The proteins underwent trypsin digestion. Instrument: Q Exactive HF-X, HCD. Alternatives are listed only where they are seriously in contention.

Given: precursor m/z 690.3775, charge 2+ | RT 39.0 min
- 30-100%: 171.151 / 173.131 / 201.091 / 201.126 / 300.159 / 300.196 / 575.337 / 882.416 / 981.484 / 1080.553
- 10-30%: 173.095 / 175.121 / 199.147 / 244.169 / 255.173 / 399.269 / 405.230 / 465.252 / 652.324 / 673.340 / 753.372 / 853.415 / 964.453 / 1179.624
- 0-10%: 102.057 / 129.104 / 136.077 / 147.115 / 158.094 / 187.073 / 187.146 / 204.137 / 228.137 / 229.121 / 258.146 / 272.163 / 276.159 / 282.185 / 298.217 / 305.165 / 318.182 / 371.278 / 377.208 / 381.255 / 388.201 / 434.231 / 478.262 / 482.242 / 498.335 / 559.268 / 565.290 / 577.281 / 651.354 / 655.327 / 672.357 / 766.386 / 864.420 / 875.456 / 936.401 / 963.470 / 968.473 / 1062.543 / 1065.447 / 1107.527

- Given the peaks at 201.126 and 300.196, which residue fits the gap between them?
  gap=99.070; residue=valine (V); residue mass=99.068

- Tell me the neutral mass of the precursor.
  Take the m/z, subtract 1.00728, multiply what remains by 2, and you get 1378.740 Da.

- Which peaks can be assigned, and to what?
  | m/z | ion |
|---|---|
| 102.057 | imm E |
| 129.104 | y1-H2O |
| 147.115 | y1 |
| 171.151 | int. VV-CO |
| 173.131 | a2 |
| 199.147 | int. VV |
| 201.126 | b2 |
| 229.121 | int. VE |
| 258.146 | y2-H2O |
| 276.159 | y2 |
| 282.185 | b3-H2O |
| 298.217 | int. VVV |
| 300.196 | b3 |
| 377.208 | y3 |
| 381.255 | b4-H2O |
| 399.269 | b4 |
| 478.262 | y4 |
| 482.242 | y9-H2O^2 |
| 498.335 | b5 |
| 565.290 | y5 |
| 652.324 | y6 |
| 753.372 | y7 |
| 882.416 | y8 |
| 963.470 | y9-H2O |
| 964.453 | y9-NH3 |
| 981.484 | y9 |
| 1062.543 | y10-H2O |
| 1080.553 | y10 |
| 1179.624 | y11 |

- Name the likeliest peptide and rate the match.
  SLVVVETSSTTEK
Assignment confidence: high, 99%